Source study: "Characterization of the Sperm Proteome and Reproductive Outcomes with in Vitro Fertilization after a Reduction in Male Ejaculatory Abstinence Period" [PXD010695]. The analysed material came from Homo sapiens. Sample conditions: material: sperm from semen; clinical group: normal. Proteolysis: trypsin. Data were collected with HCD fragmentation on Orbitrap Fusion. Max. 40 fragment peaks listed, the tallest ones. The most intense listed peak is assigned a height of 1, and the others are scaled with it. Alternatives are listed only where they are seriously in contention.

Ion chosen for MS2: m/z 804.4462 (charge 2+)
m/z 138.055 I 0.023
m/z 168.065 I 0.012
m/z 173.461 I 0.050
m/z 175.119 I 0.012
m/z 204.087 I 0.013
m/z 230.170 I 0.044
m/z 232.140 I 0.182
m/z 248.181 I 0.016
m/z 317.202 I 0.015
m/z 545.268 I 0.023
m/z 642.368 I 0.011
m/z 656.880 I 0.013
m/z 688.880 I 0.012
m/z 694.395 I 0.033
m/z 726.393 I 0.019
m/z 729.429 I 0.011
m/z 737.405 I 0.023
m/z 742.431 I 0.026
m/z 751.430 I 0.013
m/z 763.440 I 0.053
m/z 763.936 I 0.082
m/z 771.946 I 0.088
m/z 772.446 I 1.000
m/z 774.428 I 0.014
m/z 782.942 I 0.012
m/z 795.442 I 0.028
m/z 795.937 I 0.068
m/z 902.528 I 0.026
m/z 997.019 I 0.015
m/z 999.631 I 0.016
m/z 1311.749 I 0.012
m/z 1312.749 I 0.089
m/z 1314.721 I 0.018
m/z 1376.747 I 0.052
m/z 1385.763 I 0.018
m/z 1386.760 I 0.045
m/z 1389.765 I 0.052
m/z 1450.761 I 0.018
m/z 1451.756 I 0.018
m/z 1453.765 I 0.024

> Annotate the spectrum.
175.119	y1 +R
232.140	y2 +G
545.268	y5 +PTD
902.528	y6 +K[+229.1629]
317.202	b1 +[+229.1629]-S
1376.747	b8
688.880	b8 2+
642.368	b4-CH4SO
1312.749	b8-CH4SO
772.446	p-CH4SO 2+
795.442	p-H2O 2+
795.937	p-NH3 2+
230.170	whole tag

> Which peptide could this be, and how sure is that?
[+229.1629]-SM[+15.9949]LEK[+229.1629]PTDGR, 0.99

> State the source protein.
Angiotensin-converting enzyme (ACE, P12821), residues 944 to 953.